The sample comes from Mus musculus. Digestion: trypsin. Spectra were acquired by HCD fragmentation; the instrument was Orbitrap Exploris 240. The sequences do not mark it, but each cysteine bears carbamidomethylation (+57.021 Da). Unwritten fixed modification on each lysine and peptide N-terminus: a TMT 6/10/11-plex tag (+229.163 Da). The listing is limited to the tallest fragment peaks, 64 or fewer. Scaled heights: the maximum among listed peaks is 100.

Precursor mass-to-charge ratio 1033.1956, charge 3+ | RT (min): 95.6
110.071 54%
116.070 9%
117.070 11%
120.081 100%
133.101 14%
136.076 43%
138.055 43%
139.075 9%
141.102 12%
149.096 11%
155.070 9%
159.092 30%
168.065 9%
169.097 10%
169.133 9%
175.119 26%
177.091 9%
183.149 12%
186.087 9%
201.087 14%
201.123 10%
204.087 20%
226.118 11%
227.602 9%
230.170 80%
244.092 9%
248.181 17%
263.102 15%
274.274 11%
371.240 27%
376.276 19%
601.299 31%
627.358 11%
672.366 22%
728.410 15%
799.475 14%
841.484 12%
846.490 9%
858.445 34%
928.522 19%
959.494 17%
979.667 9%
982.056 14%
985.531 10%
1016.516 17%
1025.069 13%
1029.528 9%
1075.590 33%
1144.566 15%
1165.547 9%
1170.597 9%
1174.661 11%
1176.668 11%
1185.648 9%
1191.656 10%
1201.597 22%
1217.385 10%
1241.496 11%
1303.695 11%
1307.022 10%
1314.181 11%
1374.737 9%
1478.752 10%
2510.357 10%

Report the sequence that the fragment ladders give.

The neutral mass calculated from the precursor m/z 1033.1956 and charge 3+ is 3096.565 Da.

y-ion ladder, read starting at the C-terminus, from H2O plus a proton (19.018):
y1 175.119: +156.101 = R
y3 371.240: +196.121 = a gap, perhaps P + V
y5 627.358: +256.118 = possibly Q + Q
y6 728.410: +101.052 = T
y7 841.484: +113.074 = L/I
y8 928.522: +87.038 = S
y9 1075.590: +147.068 = F
y10 1174.661: +99.071 = V
y11 1303.695: +129.034 = E
y12 1374.737: +71.042 = A
MH+ exceeds the last y ion by 1722.84, corresponding to residues not identified by this step

Take a proton (1.007) as the start and read the b series from the N-terminus:
b ion 672.366: +671.359 = residues not identified by this step
b ion 858.445: +186.079 = W
b ion 959.494: +101.049 = T
b ion 1016.516: +57.022 = G
b ion 1144.566: +128.050 = Q
b ion 1201.597: +57.031 = G

Across the two ladders, b 1201.597 to the complement of y 1374.737: 522.25 = residues not identified by this step

So far the sequence reads {671.359}WTGQG{522.25}AEVFSLT{256.118}{196.121}R, with masses in place of the unread parts. Read L as L or I.

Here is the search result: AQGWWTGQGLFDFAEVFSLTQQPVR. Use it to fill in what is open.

Gap 671.359 -> (tmt)-AQGW (671.359)
Gap 522.25 -> LFDF (522.248)
Gap 256.118 -> QQ (256.117)
Gap 196.121 -> PV (196.121)
Calculated mass 3096.566 Da; observed 3096.565 Da.

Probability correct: 99%
Peak identities:
120.081 → immonium F
159.092 → immonium W
175.119 → y1
230.170 → tag ion
371.240 → y3
627.358 → y5
672.366 → b4
728.410 → y6
841.484 → y7
858.445 → b5
928.522 → y8
959.494 → b6
1016.516 → b7
1075.590 → y9
1144.566 → b8
1174.661 → y10
1201.597 → b9
1303.695 → y11
1374.737 → y12